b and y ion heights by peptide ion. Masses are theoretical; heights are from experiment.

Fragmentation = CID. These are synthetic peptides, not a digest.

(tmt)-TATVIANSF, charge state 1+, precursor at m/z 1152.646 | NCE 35
331.218 20 b1
402.255 110 b2
503.303 310 b3
602.371 669 b4
715.455 999 b5
751.398 10 y7
786.492 759 b6
900.535 639 b7
987.567 719 b8

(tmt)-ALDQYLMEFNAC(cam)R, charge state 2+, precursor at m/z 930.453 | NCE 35
301.207 130 b1
335.150 20 y2
406.187 30 y3
414.291 140 b2
520.230 50 y4
529.318 999 b3
602.268 20 y9^2
657.377 210 b4
666.297 50 y10^2
667.298 400 y5
796.341 120 y6
820.440 310 b5
933.524 90 b6
1040.465 220 y8
1064.565 170 b7
1193.607 300 b8
1203.529 190 y9
1331.587 849 y10
1340.676 80 b9
1446.614 200 y11
1454.719 50 b10
1525.756 70 b11
1559.698 170 y12
1685.786 80 b12

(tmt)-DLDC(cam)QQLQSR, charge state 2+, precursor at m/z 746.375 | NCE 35
262.151 20 y2
345.197 220 b1
390.210 30 y3
458.281 90 b2
503.294 50 y4
573.308 929 b3
574.280 110 y9^2
631.352 50 y5
733.339 70 b4
759.411 40 y6
861.397 90 b5
919.441 999 y7
989.456 210 b6
1034.468 160 y8
1102.540 160 b7
1147.552 250 y9
1230.599 100 b8
1317.631 60 b9

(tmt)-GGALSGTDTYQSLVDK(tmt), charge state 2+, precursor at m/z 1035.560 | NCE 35
344.213 60 b2
376.276 669 y1
415.250 210 b3
491.303 180 y2
528.334 230 b4
590.371 150 y3
615.366 150 b5
649.346 30 y9^2
672.388 80 b6
699.869 10 y10^2
703.455 120 y4
773.435 130 b7
790.487 300 y5
863.957 10 y14^2
888.462 999 b8
892.467 10 y15^2
918.546 100 y6
989.510 160 b9
1081.609 100 y7
1152.573 150 b10
1182.657 589 y8
1280.632 220 b11
1297.684 110 y9
1367.664 80 b12
1398.731 70 y10
1455.753 180 y11
1480.748 130 b13
1542.785 170 y12
1579.817 150 b14
1655.869 60 y13
1694.844 559 b15
1726.906 30 y14
1783.927 20 y15

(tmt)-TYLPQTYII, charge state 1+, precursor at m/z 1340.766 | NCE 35
494.281 170 b2
607.365 609 b3
704.418 10 b4
734.408 140 y6
832.477 160 b5
847.492 30 y7
933.524 260 b6
1096.588 589 b7
1209.672 999 b8

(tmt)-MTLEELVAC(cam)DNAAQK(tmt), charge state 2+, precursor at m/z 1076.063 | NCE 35
361.211 60 b1
376.276 170 y1
462.258 100 b2
504.334 130 y2
575.371 290 y3
646.409 80 y4
704.385 320 b4
760.451 639 y5
788.896 10 y12^2
833.428 649 b5
875.478 250 y6
946.512 949 b6
1035.509 480 y7
1045.580 999 b7
1106.546 949 y8
1116.617 380 b8
1205.615 430 y9
1276.648 80 b9
1318.699 260 y10
1391.675 380 b10
1447.741 170 y11
1505.718 70 b11
1576.784 240 y12
1647.792 70 b13
1689.868 60 y13
1775.851 100 b14
1790.916 80 y14

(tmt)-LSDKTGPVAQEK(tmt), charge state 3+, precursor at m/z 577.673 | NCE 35
317.192 60 y3^2
337.208 20 b4^2
352.711 30 y4^2
376.276 490 y1
387.732 10 b5^2
402.245 40 y5^2
416.242 30 b6^2
450.771 529 y6^2
464.769 60 b7^2
479.282 180 y7^2
505.318 999 y2
514.303 190 b8^2
529.806 80 y8^2
545.313 100 b3
549.821 599 b9^2
613.851 350 b10^2
633.377 689 y3
673.408 90 b4
678.372 290 b11^2
694.883 20 y11^2
704.414 609 y4
774.456 120 b5
803.482 50 y5
831.477 180 b6
900.535 100 y6
957.557 30 y7
1027.599 40 b8
1098.636 50 b9

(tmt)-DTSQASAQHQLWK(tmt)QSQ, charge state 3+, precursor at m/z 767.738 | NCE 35
345.197 130 b1
362.167 20 y3
446.245 20 b2
533.277 30 b3
573.827 30 y7^2
578.283 340 b9^2
642.312 809 b10^2
661.335 110 b4
698.855 380 b11^2
706.386 50 y9^2
719.425 999 y4
732.373 320 b5
741.904 100 y10^2
785.420 80 y11^2
791.894 70 b12^2
819.405 110 b6
820.939 30 y12^2
884.968 10 y13^2
890.442 190 b7
905.504 500 y5
928.484 40 y14^2
970.523 210 b13^2
979.008 90 y15^2
1018.500 899 b8
1034.552 20 b14^2
1078.068 50 b15^2
1146.647 200 y7
1155.559 50 b9
1283.618 70 b10

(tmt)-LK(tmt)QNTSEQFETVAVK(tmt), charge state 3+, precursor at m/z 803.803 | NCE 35
343.254 30 b1
350.760 10 b2^2
376.276 400 y1
414.789 20 b3^2
471.810 60 b4^2
475.344 500 y2
522.334 60 b5^2
546.381 949 y3
565.850 100 b6^2
630.372 460 b7^2
645.450 410 y4
694.401 999 b8^2
700.512 20 b2
746.497 509 y5
767.935 430 b9^2
828.571 20 b3
832.456 569 b10^2
875.540 430 y6
882.980 939 b11^2
932.514 579 b12^2
942.614 20 b4
968.033 899 b13^2
1017.567 320 b14^2
1022.608 200 y7
1034.078 30 y14^2
1043.661 20 b5
1130.693 30 b6
1150.667 70 y8
1259.736 70 b7
1279.710 20 y9
1366.742 20 y10
1387.795 40 b8
1534.863 10 b9
1663.906 10 b10

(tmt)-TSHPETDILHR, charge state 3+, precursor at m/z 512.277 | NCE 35
175.119 70 y1
269.677 10 y4^2
278.158 30 b3^2
312.178 50 y2
326.684 10 b4^2
331.218 30 b1
377.714 40 y6^2
391.206 160 b5^2
418.250 90 b2
425.262 90 y3
441.730 40 b6^2
442.235 30 y7^2
490.762 999 y8^2
499.243 220 b7^2
538.346 160 y4
555.309 729 b3
559.291 20 y9^2
602.807 40 y10^2
612.327 50 b9^2
652.362 10 b4
653.373 80 y5
680.857 90 b10^2
754.421 260 y6
883.463 50 y7
980.516 30 y8

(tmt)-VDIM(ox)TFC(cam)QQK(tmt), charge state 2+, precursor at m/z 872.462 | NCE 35
329.239 180 b1
376.276 210 y1
444.266 999 b2
504.334 110 y2
557.350 290 b3
632.393 140 y3
704.385 140 b4
792.424 300 y4
805.433 80 b5
939.492 200 y5
952.501 120 b6
1040.540 330 y6
1112.532 70 b7
1187.575 190 y7
1240.590 90 b8
1300.659 380 y8
1368.649 130 b9
1415.686 260 y9